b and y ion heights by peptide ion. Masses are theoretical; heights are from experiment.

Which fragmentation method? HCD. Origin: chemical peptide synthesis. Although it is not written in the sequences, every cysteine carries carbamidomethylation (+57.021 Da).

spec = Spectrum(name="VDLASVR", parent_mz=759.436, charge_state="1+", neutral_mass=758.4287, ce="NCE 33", mass_to_charge=np.array([175.119,215.103,274.187,328.187,361.219,399.224,432.257,486.256,545.341,660.367]), y=np.array([18,2,3,10,2,4,2,4,100,1]), label=["y(1)","b(2)","y(2)","b(3)","y(3)","b(4)","y(4)","b(5)","y(5)","y(6)"])

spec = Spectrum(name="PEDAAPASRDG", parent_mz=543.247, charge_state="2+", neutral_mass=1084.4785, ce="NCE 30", mass_to_charge=np.array([227.103,301.648,342.130,413.167,484.204,505.237,505.731,602.289,673.326,744.363,859.390,988.433]), y=np.array([29,2,34,22,25,3,2,100,26,21,54,21]), label=["b(2)","y(6)^2","b(3)","b(4)","b(5)","y(5)","b(10)^2","y(6)","y(7)","y(8)","y(9)","y(10)"])

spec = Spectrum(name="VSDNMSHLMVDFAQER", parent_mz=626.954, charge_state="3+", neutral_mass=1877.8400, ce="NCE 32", mass_to_charge=np.array([175.119,187.108,302.135,304.162,386.158,416.178,432.220,442.700,503.257,615.268,623.306,650.326,666.822,732.342,765.353,771.309,789.364,846.877,852.871,864.421,884.393,890.393,995.461,1015.434,1108.546,1229.529,1245.604,1332.636]), y=np.array([13,22,2,5,4,2,13,4,25,1,21,51,14,7,53,7,20,45,3,43,10,100,59,11,37,3,13,10]), label=["y(1)","b(2)","b(3)","y(2)","b(7)^2","b(4)","y(3)","b(8)^2","y(4)","b(11)^2","y(10)^2","y(5)","y(11)^2","y(12)^2","y(6)","b(7)","y(13)^2","y(14)^2","b(15)^2","y(7)","b(8)","y(15)^2","y(8)","b(9)","y(9)","b(11)","y(10)","y(11)"])

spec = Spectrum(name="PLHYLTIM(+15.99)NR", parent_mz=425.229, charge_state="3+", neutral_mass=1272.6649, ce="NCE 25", mass_to_charge=np.array([175.119,211.144,218.602,256.137,275.144,289.162,312.679,325.668,348.203,363.203,382.210,419.745,436.197,511.266,532.271,549.281,550.284,588.813,624.350,650.329,725.398,763.413,926.476]), y=np.array([4,2,4,12,17,18,25,10,35,22,1,2,100,55,7,61,10,8,21,89,31,9,5]), label=["y(1)","b(2)","y(3)^2","b(4)^2","y(4)^2","y(2)","b(5)^2","y(5)^2","b(3)","b(6)^2","y(6)^2","b(7)^2","y(3)","b(4)","y(8)^2","y(4)","b(9)^2","y(9)^2","b(5)","y(5)","b(6)","y(6)","y(7)"])